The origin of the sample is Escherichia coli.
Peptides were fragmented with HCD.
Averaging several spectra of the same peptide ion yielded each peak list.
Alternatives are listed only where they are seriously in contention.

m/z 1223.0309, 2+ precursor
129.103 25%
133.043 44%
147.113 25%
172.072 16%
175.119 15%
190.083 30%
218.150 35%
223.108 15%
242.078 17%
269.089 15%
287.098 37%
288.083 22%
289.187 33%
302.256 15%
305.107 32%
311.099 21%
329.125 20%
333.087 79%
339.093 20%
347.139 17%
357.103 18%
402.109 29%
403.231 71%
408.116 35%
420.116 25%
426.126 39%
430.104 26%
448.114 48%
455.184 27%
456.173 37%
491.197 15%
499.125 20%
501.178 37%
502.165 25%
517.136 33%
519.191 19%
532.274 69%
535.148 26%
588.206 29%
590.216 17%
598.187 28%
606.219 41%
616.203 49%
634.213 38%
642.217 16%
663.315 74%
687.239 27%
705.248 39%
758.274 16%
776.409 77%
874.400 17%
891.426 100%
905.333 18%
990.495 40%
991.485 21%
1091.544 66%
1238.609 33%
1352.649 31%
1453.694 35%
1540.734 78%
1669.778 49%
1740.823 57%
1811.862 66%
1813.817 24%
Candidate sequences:
1. DN(+0.98)GC(+57.02)SVAAESTNFTVDLMENAAK (confidence 99%)
Formula: C99H157N27O41S2; Explained intensity: 67%; Stretches of unproven order: D1-G3, D16-L17
Ion assignments: y(1) +K 147.113, y(2) +A 218.150, y(3) +A 289.187, y(4) +N 403.231, y(5) +E 532.274, y(6) +M 663.315, y(8) +DL 891.426, y(9) +V 990.495, y(10) +T 1091.544, y(11) +F 1238.609, y(12) +N 1352.649, y(13) +T 1453.694, y(14) +S 1540.734, y(15) +E 1669.778, y(16) +A 1740.823, y(17) +A 1811.862, b(3) +DN(+0.98)G 288.083, b(4) +C(+57.02) 448.114, b(5) +S 535.148, b(6) +V 634.213, b(7) +A 705.248, b(9) +AE 905.333, y(1)-H2O 129.103, y(8)-NH3 874.400, b(4)-H2O 430.104, b(5)-H2O 517.136, b(6)-H2O 616.203, b(7)-H2O 687.239, b(8)-H2O 758.274, a(4) 420.116, a(6) 606.219, internal C(+57.02)SV-H2O 329.125, internal N(+0.98)GC(+57.02) 333.087, internal C(+57.02)SV 347.139, immonium C(cam) 133.043, y(9) iso1 991.485